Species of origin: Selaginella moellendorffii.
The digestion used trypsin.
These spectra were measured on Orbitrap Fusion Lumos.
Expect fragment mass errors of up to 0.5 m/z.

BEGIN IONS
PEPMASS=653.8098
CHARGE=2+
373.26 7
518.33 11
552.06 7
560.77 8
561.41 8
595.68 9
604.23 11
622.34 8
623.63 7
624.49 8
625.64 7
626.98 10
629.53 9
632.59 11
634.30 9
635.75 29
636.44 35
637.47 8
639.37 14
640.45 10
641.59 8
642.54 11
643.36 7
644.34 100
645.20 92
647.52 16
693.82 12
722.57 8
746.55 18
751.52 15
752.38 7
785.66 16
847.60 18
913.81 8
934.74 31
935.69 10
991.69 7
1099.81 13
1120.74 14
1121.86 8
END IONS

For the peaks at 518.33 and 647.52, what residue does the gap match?
The gap equals 129.19 and corresponds to glutamate (E), which has a residue mass of 129.04.

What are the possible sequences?
* VSGESTVEDVER, probability 99%

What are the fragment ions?
644.34 (p-H2O++), 934.74 (y8), 746.55 (y6), 847.60 (y7), 647.52 (y5), 1120.74 (y10), 518.33 (y4), 642.54 (b7-H2O), 935.69 (y8 13C), 629.53 (y5-H2O), 561.41 (b6), 1121.86 (y10 13C), 373.26 (b4), 552.06 (y10-H2O++)

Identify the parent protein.
glutamate synthase (ferredoxin) (SELMODRAFT_155359, D8SHF8), residues 108 to 119 (shared; other genes: 1).

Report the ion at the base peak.
m/z: 644.34 | Ion: p-H2O++ | Description: the whole peptide after loss of water

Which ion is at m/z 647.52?
Assignment for m/z 647.52: y5, i.e. the last 5 residues (EDVER), charge 1+.